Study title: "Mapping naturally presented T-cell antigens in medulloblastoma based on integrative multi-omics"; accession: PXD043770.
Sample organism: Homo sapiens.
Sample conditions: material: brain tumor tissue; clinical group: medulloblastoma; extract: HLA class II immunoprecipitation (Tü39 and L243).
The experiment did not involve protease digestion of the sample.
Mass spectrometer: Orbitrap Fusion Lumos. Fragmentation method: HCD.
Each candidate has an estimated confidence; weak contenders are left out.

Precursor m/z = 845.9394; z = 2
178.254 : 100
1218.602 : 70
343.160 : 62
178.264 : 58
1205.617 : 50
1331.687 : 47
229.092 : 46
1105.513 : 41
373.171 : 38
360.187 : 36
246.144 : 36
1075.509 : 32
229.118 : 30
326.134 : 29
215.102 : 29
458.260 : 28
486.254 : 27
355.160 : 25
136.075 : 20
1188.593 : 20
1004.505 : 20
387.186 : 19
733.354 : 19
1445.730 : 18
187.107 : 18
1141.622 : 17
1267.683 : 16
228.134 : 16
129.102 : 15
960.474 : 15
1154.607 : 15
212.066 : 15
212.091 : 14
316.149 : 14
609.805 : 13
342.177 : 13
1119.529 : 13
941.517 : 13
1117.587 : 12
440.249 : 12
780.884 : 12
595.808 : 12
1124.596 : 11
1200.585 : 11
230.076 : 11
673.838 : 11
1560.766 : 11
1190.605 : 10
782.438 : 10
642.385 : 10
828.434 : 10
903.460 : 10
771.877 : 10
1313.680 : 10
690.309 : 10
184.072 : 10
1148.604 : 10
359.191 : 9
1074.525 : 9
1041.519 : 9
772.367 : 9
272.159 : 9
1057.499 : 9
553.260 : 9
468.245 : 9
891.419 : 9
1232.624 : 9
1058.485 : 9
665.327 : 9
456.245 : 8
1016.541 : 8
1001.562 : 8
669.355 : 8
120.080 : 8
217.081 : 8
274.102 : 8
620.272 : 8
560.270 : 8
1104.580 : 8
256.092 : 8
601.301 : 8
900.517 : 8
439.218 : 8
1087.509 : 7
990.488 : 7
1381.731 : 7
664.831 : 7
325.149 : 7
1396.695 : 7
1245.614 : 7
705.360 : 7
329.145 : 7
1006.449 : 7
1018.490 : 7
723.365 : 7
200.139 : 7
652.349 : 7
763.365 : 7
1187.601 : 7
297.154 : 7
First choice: VDTGIGM(ox)TKADLINNL
Reliability: confident, 99%
PTMs: oxidation on M7; Formula: C71H123N19O26S; Monoisotopic mass: 1689.8607 Da; Explained intensity: 57%; Bonds covered: 12 of 15; Measured neutral mass: 1689.864 Da
Identified fragments: 187.107: a(2), 200.139: int KA, 215.102: b(2), 217.081: int DT, 228.134: y(2)-H2O, 229.092: int NN, 229.118: y(2)-NH3, 246.144: y(2), 256.092: int DTG-H2O, 272.159: int TGI, 274.102: int DTG, 316.149: b(3), 342.177: y(3)-H2O, 343.160: y(3)-NH3, 355.160: b(4)-H2O, 360.187: y(3), 373.171: b(4), 387.186: int DTGI, 456.245: y(4)-NH3, 458.260: a(5), 468.245: b(5)-H2O, 486.254: b(5), 553.260: b(11)^2, 609.805: b(12)^2, 690.309: b(7), 723.365: b(14)^2, 771.877: b(15)-NH3^2, 900.517: y(8), 990.488: b(10), 1001.562: y(9), 1041.519: b(11)-CH4SO, 1087.509: b(11)-H2O, 1105.513: b(11), 1141.622: y(11)-CH4SO, 1148.604: y(10), 1154.607: b(12)-CH4SO, 1187.601: y(11)-H2O, 1188.593: y(11)-NH3, 1190.605: a(12), 1200.585: b(12)-H2O, 1205.617: y(11), 1218.602: b(12), 1267.683: b(13)-CH4SO, 1313.680: b(13)-H2O, 1331.687: b(13), 1381.731: b(14)-CH4SO, 1445.730: b(14)